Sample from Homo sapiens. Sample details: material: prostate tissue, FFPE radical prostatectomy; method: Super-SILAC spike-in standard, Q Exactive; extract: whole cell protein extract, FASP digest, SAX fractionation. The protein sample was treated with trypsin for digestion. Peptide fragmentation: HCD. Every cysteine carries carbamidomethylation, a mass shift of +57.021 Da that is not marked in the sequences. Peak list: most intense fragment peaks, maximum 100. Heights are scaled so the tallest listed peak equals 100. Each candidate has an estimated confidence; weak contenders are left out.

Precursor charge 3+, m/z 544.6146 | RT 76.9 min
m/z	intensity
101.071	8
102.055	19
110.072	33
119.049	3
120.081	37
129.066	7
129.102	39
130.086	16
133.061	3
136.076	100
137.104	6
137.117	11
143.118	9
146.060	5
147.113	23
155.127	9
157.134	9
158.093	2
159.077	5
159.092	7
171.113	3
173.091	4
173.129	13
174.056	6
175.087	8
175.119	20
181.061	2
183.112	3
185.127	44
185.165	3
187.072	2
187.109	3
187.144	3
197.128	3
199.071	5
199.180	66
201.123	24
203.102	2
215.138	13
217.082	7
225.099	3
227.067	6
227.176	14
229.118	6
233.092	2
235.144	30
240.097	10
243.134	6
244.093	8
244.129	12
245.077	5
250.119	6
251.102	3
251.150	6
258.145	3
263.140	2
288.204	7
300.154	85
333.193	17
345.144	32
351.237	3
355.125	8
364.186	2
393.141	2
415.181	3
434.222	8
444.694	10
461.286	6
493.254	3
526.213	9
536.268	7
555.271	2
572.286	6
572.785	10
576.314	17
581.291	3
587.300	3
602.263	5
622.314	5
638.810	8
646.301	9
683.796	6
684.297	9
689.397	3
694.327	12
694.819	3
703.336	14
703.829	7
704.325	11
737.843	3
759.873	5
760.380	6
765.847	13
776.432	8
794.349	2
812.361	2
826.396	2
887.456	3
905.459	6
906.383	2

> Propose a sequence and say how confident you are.
IIEDQQESLN[Deamidated]KWK [99%]

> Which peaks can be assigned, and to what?
Q immonium = 101.071, E immonium = 102.055, y1-H2O = 129.102, y1-NH3 = 130.086, y1 = 147.113, W immonium = 159.092, a2 = 199.180, b2 = 227.176, y2 = 333.193, y3 = 461.286, y9-H2O 2+ = 572.286, y9-NH3 2+ = 572.785, y4 = 576.314, y9 2+ = 581.291, y10 2+ = 638.810, y5 = 689.397, y11-H2O 2+ = 694.327, y11-NH3 2+ = 694.819, y11 2+ = 703.336, y12 2+ = 759.873, y12 2+ M+1 = 760.380, y6 = 776.432, y7-H2O = 887.456, y7 = 905.459

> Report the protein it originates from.
Lupus La protein (SSB, P05455), residues 318 to 330.

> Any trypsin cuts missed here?
The missed-cleavage count is 1, with no cut after K11.

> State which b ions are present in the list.
b2.

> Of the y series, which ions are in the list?
y1, y2, y3, y4, y5, y6, y7, y9, y10, y11 and y12.